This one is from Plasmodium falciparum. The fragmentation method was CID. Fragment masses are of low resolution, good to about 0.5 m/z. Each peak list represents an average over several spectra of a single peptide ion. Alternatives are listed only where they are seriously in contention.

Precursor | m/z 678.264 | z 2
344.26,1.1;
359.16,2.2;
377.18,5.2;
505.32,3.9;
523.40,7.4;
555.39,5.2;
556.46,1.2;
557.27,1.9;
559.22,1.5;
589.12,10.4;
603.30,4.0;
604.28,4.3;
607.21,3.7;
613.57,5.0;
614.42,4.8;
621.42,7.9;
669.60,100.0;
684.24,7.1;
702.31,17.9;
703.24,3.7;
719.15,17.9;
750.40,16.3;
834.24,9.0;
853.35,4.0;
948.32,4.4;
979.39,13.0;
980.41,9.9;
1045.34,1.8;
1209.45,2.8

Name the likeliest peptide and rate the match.
DNM[Oxidation]NDIDNNM[Oxidation]K [99%]

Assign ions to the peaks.
669.60 [p-H2O 2+]; 702.31 [b6-NH3]; 719.15 [b6]; 750.40 [y6]; 979.39 [y8]; 589.12 [b5-NH3]; 980.41 [y8 isotope]; 834.24 [b7]; 377.18 [b3]; 948.32 [b8]; 505.32 [y4-NH3]; 703.24 [b6-NH3 isotope]; 1209.45 [b10]; 359.16 [b3-H2O]; 1045.34 [b9-NH3]

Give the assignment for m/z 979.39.
mz=979.39; ion=y8; description=the last 8 residues (NDIDNNMK), charge 1+

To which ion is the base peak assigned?
m/z: 669.60 | Ion: p-H2O 2+ | Description: the whole peptide after loss of water